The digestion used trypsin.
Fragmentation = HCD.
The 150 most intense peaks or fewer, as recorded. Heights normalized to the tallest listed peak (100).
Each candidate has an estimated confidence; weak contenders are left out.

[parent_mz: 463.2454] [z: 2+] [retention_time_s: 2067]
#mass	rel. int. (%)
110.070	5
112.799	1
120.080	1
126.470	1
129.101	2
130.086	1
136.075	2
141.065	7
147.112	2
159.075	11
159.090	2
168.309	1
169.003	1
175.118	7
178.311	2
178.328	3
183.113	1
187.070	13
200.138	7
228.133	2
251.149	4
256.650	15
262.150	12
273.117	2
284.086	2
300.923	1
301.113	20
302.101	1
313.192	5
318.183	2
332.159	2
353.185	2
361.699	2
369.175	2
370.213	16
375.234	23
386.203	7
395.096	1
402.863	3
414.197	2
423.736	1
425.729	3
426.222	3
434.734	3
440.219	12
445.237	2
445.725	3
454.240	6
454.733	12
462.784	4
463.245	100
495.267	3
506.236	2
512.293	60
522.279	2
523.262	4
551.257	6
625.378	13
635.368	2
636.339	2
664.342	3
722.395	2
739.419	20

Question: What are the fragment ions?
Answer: 175.118 y1+; 262.150 y2+; 375.234 y3+; 512.293 y4+; 256.650 y4++; 625.378 y5+; 313.192 y5++; 739.419 y6+; 370.213 y6++; 434.734 y7++; 187.070 b2+; 301.113 b3+; 414.197 b4+; 551.257 b5+; 664.342 b6+; 495.267 y4-NH3+; 722.395 y6-NH3+; 361.699 y6-NH3++; 425.729 y7-H2O++; 426.222 y7-NH3++; 284.086 b3-NH3+; 159.075 a2+; 273.117 a3+; 386.203 a4+; 523.262 a5+; 454.240 precursor-H2O++; 454.733 precursor-NH3++; 463.245 precursor++; 200.138 NI-CO internal; 228.133 NI internal; 251.149 IH internal; 110.070 imm H

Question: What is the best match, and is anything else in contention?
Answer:
- GENIHLSR - 99%

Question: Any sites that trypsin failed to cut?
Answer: None were missed.

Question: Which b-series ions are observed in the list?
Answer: b2, b3, b4, b5 and b6.